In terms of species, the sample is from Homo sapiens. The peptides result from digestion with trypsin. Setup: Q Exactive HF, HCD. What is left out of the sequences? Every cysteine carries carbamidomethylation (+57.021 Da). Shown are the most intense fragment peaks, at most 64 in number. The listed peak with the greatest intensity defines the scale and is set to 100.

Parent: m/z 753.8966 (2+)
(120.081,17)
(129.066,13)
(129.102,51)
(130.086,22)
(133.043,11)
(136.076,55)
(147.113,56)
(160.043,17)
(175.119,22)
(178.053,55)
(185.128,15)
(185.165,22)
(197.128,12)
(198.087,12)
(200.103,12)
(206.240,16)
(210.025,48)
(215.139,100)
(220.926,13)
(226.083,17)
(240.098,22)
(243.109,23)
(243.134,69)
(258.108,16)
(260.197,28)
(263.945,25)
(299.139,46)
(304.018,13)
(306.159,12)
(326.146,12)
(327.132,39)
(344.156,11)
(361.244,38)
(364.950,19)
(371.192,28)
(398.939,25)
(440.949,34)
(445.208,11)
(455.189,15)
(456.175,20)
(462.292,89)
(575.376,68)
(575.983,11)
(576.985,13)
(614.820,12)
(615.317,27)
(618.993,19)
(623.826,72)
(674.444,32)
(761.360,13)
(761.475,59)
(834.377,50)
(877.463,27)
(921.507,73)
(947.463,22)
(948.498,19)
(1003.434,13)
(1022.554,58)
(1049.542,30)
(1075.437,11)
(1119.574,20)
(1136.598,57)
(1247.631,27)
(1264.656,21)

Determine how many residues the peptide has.
Length: 13 residues.

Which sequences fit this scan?
LEQNTCSVITTLK 99%

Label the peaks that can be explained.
[(215.14, "a2"), (462.29, "y4"), (921.51, "y8"), (623.83, "y11-H2O²⁺"), (243.13, "b2"), (575.38, "y5"), (761.48, "y7"), (1022.55, "y9"), (1136.60, "y10"), (147.11, "y1"), (129.10, "y1-H2O"), (361.24, "y3"), (674.44, "y6"), (260.20, "y2"), (371.19, "b3"), (1247.63, "y11-NH3"), (243.11, "QN internal"), (130.09, "y1-NH3"), (240.10, "EQ-H2O internal"), (1264.66, "y11"), (1119.57, "y10-NH3"), (258.11, "EQ internal"), (326.15, "QNT-H2O internal"), (344.16, "QNT internal"), (133.04, "immonium C(cam)")]

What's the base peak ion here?
The peak at m/z 215.139 is a2: the first 2 residues (LE), charge 1+, minus CO.

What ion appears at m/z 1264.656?
At m/z 1264.656 the ion is y11, which denotes the last 11 residues (QNTCSVITTLK), charge 1+.

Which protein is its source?
WD repeat and FYVE domain-containing protein 1 (WDFY1, Q8IWB7), residues 184 to 196.

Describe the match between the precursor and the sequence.
We calculate m/z 753.8952, so the error is +1.8 ppm.